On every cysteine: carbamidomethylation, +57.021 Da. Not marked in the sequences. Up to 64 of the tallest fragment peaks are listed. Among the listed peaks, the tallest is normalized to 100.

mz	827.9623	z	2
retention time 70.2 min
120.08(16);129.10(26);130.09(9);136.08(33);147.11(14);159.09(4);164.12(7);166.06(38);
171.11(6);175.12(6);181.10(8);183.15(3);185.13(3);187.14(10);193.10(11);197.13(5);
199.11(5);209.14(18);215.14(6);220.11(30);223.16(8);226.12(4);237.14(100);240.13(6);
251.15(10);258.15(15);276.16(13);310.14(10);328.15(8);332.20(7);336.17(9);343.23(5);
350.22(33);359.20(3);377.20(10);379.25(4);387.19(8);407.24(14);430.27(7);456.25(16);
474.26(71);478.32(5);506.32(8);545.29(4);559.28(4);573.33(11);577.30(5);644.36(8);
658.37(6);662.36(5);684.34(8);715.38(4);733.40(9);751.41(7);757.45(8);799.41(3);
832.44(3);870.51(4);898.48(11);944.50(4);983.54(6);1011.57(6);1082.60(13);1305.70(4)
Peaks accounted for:
- immonium F, 120.08
- y1-H2O, 129.10
- y1-NH3, 130.09
- y1, 147.11
- LG internal, 171.11
- PT-H2O internal, 181.10
- LA internal, 185.13
- VP internal, 197.13
- PT internal, 199.11
- a2, 209.14
- HL-CO internal, 223.16
- b2, 237.14
- HL internal, 251.15
- y2-H2O, 258.15
- y2, 276.16
- PTE-H2O internal, 310.14
- PTE internal, 328.15
- b3, 350.22
- y3-H2O, 359.20
- y3, 377.20
- a4, 379.25
- b4, 407.24
- y4-H2O, 456.25
- y4, 474.26
- y5, 573.33
- y6, 644.36
- b7-H2O, 662.36
- b8-H2O, 733.40
- b8, 751.41
- y7, 757.45
- b9, 898.48
- b10, 1011.57
- b11, 1082.60
- y13, 1305.70
Likeliest peptide: VHLGVSSAFLAVPTEK, probability 0.99
PTMs: none
Molecular formula: C76H123N19O22
Error: +0.6 ppm
Bonds covered: 11 of 15
Measured neutral mass: 1653.910 Da

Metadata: The digesting enzyme was trypsin. Fragmentation: HCD; instrument: Q Exactive.